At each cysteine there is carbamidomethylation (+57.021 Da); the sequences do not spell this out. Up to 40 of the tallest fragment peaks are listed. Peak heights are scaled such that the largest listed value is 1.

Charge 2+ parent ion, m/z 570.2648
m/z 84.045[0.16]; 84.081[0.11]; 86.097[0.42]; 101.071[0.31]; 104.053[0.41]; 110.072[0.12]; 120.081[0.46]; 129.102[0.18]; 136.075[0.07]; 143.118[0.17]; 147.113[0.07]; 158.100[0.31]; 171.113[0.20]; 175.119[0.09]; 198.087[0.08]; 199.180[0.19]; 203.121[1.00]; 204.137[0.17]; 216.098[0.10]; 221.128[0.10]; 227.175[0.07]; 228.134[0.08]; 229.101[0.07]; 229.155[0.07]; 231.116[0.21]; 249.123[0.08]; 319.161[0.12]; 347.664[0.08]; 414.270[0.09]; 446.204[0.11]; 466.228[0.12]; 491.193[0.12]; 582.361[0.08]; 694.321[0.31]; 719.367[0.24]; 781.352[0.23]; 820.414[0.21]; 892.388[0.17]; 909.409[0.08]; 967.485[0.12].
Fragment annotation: a2 203.121; F immonium 120.081; M immonium 104.053; y6 694.321; Q immonium 101.071; y7 781.352; b2 231.116; y1-H2O 129.102; y8-NH3 892.388; Q-NH3 immonium 84.045; y4 466.228; y3 319.161; internal PMFD 491.193; b4 446.204; K-NH3 immonium 84.081; internal QS 216.098; internal QS-H2O 198.087; internal VQ 228.134; y6++ 347.664; y8 909.409; y1 147.113; internal PM 229.101
Potential peptides:
1. MVQSPMFDGK | very strong
Elemental formula: C49H78N12O15S2; Mass error: -0.0 ppm; Bond coverage: 6 of 9; Protein match: Poly [ADP-ribose] polymerase 1 (PARP1, P09874); Position in protein: 38-47; Neutral mass: 1138.515 Da

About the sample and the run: This one is from Homo sapiens. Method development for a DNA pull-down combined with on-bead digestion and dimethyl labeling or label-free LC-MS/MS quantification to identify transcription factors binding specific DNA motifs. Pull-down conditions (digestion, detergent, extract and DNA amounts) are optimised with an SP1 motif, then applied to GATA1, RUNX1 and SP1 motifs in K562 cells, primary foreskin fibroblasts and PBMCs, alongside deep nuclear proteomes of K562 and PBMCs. Sample conditions: material: peripheral blood mononuclear cell nuclear extract; treatment: none (nuclear proteome); extract: nuclear extract, FASP digest; method: label-free, SAX fractionation; fraction: SAX pH 11. Which fragmentation method? HCD.